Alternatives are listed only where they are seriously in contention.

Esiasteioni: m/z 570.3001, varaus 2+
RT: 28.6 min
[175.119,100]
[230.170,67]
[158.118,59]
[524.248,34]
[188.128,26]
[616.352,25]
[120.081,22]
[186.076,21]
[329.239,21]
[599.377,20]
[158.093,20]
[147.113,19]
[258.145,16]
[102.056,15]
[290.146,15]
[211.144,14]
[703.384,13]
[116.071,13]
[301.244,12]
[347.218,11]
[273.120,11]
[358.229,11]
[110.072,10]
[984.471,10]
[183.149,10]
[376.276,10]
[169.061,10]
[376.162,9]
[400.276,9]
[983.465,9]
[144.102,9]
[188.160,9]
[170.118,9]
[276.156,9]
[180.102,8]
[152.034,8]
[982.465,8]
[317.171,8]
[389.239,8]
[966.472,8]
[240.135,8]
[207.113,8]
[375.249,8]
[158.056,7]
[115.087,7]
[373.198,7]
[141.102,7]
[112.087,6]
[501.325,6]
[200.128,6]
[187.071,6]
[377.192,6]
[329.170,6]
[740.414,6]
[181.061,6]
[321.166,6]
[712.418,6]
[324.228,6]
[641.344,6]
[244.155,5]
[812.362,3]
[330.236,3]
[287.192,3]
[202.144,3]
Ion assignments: y1 175.119, y2 290.146, y4 524.248, b1 329.239, b2 400.276, b3 501.325, b4 616.352, b5 703.384, y1-NH3 158.093, y2-NH3 273.120, a1 301.244, immonium R-NH3 112.087, immonium F 120.081, tag ion 230.170
Putative peptide: (+229.16)-VATDSFDR
Conf.: secure
Also possible: none
Modified residues: a TMT 6/10/11-plex tag on the N-terminus
Formula: C46[13C]4H79N12[15N]O17
Monoisotopic mass: 1138.5821 Da
Precursor error: +3.1 ppm
Bonds covered: 7 of 7
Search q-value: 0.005
From protein: Isoform 2 of WD repeat and FYVE domain-containing protein 3 (Wdfy3, Q6VNB8-2)
Location: 775-782
Organism: Mus musculus
Order taken from the database: none

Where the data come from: Species: Mus musculus. The protein sample was treated with trypsin for digestion. Fragmentation by HCD; spectra measured on Q Exactive.